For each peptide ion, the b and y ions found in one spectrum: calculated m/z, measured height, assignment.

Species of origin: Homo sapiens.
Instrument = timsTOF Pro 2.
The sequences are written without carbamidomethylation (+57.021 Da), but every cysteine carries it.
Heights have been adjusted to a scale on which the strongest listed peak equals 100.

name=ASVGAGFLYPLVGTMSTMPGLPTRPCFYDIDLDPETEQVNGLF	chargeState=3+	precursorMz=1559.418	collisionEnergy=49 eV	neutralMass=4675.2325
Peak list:
703.377/18 [b8];
866.441/100 [b9];
1133.547/98 [y10];
1175.646/18 [b12];
1248.574/16 [y11];
1447.189/39 [y25(2+)];
1589.769/16 [y14]
//

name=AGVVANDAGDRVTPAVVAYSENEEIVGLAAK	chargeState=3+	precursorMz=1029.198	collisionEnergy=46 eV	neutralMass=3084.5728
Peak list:
289.187/21 [y3];
327.203/53 [b4];
398.240/8 [b5];
402.271/31 [y4];
459.293/34 [y5];
558.361/8 [y6];
613.810/48 [b13(2+)];
662.336/36 [b14(2+)];
697.855/52 [b15(2+)];
698.347/27 [b8];
711.859/9 [y13(2+)];
747.378/44 [y14(2+)];
747.389/27 [b16(2+)];
796.912/10 [y15(2+)];
796.923/20 [b17(2+)];
832.442/10 [b18(2+)];
846.446/8 [y16(2+)];
913.973/19 [b19(2+)];
929.530/39 [y9];
1030.549/21 [y20(2+)];
1043.573/8 [y10];
1079.032/36 [b22(2+)];
1172.616/9 [y11];
1208.075/100 [b24(2+)];
1226.612/59 [b13];
1259.648/27 [y12];
1264.617/18 [b25(2+)];
1314.151/26 [b26(2+)];
1380.196/69 [y27(2+)];
1394.702/22 [b15];
1422.711/35 [y13];
1429.730/20 [y28(2+)];
1493.748/38 [y14];
1592.817/16 [y15];
1592.839/8 [b17]
//

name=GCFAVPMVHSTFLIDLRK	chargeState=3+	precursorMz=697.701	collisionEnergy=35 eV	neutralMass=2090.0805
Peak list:
218.059/26 [b2];
365.128/29 [b3];
416.298/100 [y3];
436.165/71 [b4];
531.325/9 [y4];
535.233/34 [b5];
546.824/34 [y9(2+)];
615.354/54 [y10(2+)];
644.409/53 [y5];
664.888/23 [y11(2+)];
730.408/53 [y12(2+)];
757.493/9 [y6];
778.935/41 [y13(2+)];
780.889/31 [b14(2+)];
828.469/18 [y14(2+)];
862.395/24 [b8];
863.987/59 [y15(2+)];
904.561/34 [y7];
937.521/34 [y16(2+)];
1005.609/30 [y8];
1092.641/34 [y9];
1229.700/10 [y10];
1328.769/22 [y11];
1556.862/9 [y13]
//

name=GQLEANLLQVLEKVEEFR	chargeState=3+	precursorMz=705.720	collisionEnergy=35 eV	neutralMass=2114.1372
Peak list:
322.187/66 [y2];
580.273/60 [y4];
695.390/49 [y11(2+)];
768.443/47 [b14(2+)];
807.436/23 [y6];
844.473/11 [y14(2+)];
908.994/23 [y15(2+)];
965.536/13 [y16(2+)];
967.521/100 [b9];
1049.563/12 [y8];
1148.631/26 [y9];
1276.690/11 [y10]
//

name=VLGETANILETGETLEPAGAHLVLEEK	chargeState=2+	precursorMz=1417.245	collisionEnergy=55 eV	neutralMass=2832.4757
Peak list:
405.198/100 [y3];
518.282/89 [y4];
798.436/42 [b8];
995.552/67 [y9];
1040.562/40 [b10];
1163.642/76 [y11];
1405.769/45 [y13]
//

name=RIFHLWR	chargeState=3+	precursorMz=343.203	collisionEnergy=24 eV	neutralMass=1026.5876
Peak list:
270.192/48 [b2];
306.174/56 [y4(2+)];
361.198/79 [y2];
417.261/100 [b3];
474.282/86 [y3];
554.320/14 [b4]
//

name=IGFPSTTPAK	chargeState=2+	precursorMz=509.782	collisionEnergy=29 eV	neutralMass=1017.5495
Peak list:
315.203/55 [y3];
416.250/27 [y4];
502.266/41 [b5];
517.298/9 [y5];
604.330/56 [y6];
701.383/100 [y7];
848.451/9 [y8];
905.473/56 [y9]
//

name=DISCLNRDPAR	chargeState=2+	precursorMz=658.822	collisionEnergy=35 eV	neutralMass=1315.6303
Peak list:
343.209/100 [y3];
458.236/49 [y4];
859.409/8 [b7];
974.436/34 [b8];
1071.489/33 [b9];
1142.526/54 [b10]
//

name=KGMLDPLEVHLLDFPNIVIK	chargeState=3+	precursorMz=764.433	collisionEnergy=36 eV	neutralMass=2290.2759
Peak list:
260.197/26 [y2];
317.164/20 [b3];
321.668/37 [b6(2+)];
359.265/69 [y3];
430.248/20 [b4];
545.275/65 [b5];
560.795/100 [b10(2+)];
617.337/36 [b11(2+)];
654.887/56 [y11(2+)];
683.445/30 [y6];
731.392/57 [b13(2+)];
830.513/22 [y7];
874.011/21 [y15(2+)];
884.455/40 [b8];
910.474/44 [b16(2+)];
945.540/24 [y8];
967.016/11 [b17(2+)];
983.523/44 [b9];
1058.625/40 [y9];
1082.098/21 [y19(2+)];
1171.708/28 [y10];
1308.767/9 [y11];
1461.777/24 [b13]
//

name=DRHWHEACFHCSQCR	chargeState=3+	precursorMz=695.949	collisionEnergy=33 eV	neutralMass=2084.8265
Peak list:
335.150/39 [y2];
366.670/65 [b5(2+)];
424.169/30 [y6(2+)];
431.191/73 [b6(2+)];
463.208/100 [y3];
466.710/80 [b7(2+)];
497.703/33 [y7(2+)];
546.725/37 [b8(2+)];
550.240/54 [y4];
577.718/56 [y8(2+)];
595.274/61 [b4];
613.237/36 [y9(2+)];
677.758/10 [y10(2+)];
688.789/66 [b10(2+)];
710.271/51 [y5];
732.332/23 [b5];
746.287/41 [y11(2+)];
847.330/13 [y6];
861.375/20 [b6];
932.412/9 [b7];
994.398/10 [y7];
1092.443/49 [b8];
1154.429/44 [y8];
1239.511/19 [b9]
//